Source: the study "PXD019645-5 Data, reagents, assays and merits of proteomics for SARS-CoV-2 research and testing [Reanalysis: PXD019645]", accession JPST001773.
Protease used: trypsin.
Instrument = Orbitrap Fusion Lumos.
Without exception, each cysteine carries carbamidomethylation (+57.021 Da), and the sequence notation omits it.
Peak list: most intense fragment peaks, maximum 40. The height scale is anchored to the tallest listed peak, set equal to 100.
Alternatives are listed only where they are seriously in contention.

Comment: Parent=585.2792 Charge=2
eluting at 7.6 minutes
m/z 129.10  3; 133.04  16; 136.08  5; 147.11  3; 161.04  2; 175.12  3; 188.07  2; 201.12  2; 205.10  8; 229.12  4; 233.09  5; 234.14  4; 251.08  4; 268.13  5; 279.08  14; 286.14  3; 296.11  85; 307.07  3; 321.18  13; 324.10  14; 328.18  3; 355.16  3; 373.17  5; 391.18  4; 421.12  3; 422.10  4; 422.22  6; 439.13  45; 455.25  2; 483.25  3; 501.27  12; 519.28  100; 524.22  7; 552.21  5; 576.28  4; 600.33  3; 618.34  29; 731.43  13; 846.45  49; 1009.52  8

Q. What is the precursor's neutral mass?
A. Using (m/z − 1.00728) × 2, the mass is 1168.544 Da.

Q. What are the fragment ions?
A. 147.11 -> y1 +K; 234.14 -> y2 +S; 321.18 -> y3 +S; 422.22 -> y4 +T; 519.28 -> y5 +P; 618.34 -> y6 +V; 731.43 -> y7 +I; 846.45 -> y8 +D; 1009.52 -> y9 +Y; 324.10 -> b2 +CY; 439.13 -> b3 +D; 552.21 -> b4 +I; 129.10 -> y1-H2O; 501.27 -> y5-H2O; 600.33 -> y6-H2O; 421.12 -> b3-H2O; 133.04 -> a1; 296.11 -> a2; 524.22 -> a4; 576.28 -> prec-H2O++; 201.12 -> internal-DI-CO; 229.12 -> internal-DI; 268.13 -> internal-PTS-H2O; 286.14 -> internal-PTS; 328.18 -> internal-DIV; 373.17 -> internal-PTSS; 136.08 -> imm Y

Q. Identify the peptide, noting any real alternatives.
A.
1. CYDIVPTSSK	99%

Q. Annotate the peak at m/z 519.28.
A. At m/z 519.28: y5, corresponding to the last 5 residues (PTSSK), charge 1+.

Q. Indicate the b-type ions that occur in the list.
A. b2, b3 and b4.

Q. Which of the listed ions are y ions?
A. y1, y2, y3, y4, y5, y6, y7, y8 and y9.

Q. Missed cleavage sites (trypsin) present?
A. There are none.